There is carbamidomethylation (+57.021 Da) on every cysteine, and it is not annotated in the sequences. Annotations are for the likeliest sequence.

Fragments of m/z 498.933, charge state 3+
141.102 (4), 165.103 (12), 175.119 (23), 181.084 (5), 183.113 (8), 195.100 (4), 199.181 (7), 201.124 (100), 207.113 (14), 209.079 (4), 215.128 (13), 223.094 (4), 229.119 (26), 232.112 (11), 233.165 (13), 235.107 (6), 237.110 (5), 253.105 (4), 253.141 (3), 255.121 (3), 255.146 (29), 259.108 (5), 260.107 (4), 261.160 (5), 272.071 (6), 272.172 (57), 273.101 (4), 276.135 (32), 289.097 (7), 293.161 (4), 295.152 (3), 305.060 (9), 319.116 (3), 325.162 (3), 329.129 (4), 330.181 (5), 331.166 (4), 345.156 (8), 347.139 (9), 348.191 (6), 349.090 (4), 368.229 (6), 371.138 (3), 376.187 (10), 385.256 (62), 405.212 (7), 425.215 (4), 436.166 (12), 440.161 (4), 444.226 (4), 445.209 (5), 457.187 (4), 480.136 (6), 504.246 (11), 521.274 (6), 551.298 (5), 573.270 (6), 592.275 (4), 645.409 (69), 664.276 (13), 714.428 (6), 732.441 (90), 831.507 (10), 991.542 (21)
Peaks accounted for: 201.124 a2, 732.441 y6, 645.409 y5, 385.256 y3, 272.172 y2, 276.135 internal-FQ, 255.146 y2-17, 229.119 b2, 175.119 y1, 991.542 y8, 207.113 internal-SF-28, 233.165 internal-LF-28, 664.276 b5, 436.166 internal-FQC, 232.112 internal-CV-28, 504.246 b4, 376.187 b3, 831.507 y7, 347.139 internal-CVS, 289.097 internal-QC, 348.191 a3, 235.107 internal-SF, 368.229 y3-17, 714.428 y6-18, 551.298 y9-18^2, 261.160 internal-LF, 329.129 internal-CVS-18, 260.107 internal-CV
Candidates:
* DLFQCVSFIIPR (firm)
Molecular formula: C69H107N17O18S; Share of listed intensity explained: 78%; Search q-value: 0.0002; Precursor neutral mass: 1493.777 Da; Residues the ladder does not order: D1-L2, F8-I9

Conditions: Sample origin: Mus musculus. Sample conditions: material: cerebrospinal fluid. Digestion of the proteins employed trypsin. Peptides were fragmented with HCD and the spectra were recorded on Q Exactive HF.